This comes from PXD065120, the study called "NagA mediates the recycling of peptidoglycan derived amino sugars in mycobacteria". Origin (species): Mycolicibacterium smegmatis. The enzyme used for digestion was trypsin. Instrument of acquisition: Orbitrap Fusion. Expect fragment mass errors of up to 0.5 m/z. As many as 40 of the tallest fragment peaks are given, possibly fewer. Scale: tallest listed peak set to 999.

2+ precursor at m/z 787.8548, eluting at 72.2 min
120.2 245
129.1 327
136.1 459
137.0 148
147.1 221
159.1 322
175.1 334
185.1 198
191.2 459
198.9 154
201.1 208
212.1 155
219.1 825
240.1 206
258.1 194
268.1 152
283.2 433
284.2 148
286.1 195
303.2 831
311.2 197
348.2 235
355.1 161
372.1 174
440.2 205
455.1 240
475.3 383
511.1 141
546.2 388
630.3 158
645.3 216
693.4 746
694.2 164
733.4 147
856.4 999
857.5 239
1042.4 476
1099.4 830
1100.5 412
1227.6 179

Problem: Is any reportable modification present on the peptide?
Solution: The answer is no.

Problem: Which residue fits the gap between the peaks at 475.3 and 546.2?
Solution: Delta = 70.9; match: alanine (A) (residue mass 71.0).

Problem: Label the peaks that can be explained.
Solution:
175.1 → y1+ +R
303.2 → y3+ +GA
475.3 → y5+ +GD
546.2 → y6+ +A
693.4 → y7+ +F
856.4 → y8+ +Y
1042.4 → y9+ +W
1099.4 → y10+ +G
1227.6 → y11+ +Q
219.1 → b2+ +FA
348.2 → b3+ +E
286.1 → y3-NH3+
201.1 → b2-H2O+
191.2 → a2+
136.1 → imm(Y)
159.1 → imm(W)
694.2 → y7+ isotope
857.5 → y8+ isotope

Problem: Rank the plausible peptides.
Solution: FAEQGWYFAGDGAR (confidence 99%)